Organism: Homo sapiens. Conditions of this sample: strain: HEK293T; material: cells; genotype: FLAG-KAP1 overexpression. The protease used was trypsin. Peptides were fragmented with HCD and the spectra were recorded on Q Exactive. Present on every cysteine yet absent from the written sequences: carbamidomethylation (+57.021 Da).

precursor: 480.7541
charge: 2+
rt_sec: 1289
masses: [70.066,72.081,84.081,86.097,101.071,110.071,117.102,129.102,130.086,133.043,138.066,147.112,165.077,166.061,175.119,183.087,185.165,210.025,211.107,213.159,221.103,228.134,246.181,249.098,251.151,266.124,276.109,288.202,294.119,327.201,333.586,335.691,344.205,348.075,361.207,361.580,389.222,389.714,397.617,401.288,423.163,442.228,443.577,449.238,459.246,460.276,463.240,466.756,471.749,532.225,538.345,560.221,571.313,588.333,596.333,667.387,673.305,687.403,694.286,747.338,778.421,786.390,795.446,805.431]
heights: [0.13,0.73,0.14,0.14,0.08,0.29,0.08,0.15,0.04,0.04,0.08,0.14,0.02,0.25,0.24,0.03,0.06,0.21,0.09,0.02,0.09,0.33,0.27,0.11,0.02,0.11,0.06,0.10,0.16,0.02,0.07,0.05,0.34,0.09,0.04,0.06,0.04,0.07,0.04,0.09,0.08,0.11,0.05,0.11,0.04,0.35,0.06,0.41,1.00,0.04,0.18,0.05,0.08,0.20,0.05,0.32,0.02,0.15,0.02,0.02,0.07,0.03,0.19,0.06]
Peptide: (fo)-HQEHILR
Conf.: good, 85%
Chemical formula: C41H65N15O12 | Monoisotopic mass: 959.4937 Da | Precursor error: -0.1 ppm | Bond coverage: 6 of 6 | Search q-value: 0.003 | Protein match: Transcription intermediary factor 1-beta (TRIM28, Q13263) | Position in protein: 341-347 | Organism: Homo sapiens | Measured neutral mass: 959.494 Da
Annotation:
471.749,prec-H2O++
667.387,y5+
110.071,immonium H
166.061,b1+
175.119,y1+
795.446,y6+
538.345,y4+
294.119,b2+
86.097,immonium L/I
266.124,a2+
288.202,y2+
401.288,y3+
101.071,immonium Q
138.066,a1+
423.163,b3+
389.714,y6-NH3++
778.421,y6-NH3+
276.109,b2-H2O+
560.221,b4+
389.222,y6-H2O++
532.225,a4+
786.390,b6+
251.151,int. HI
673.305,b5+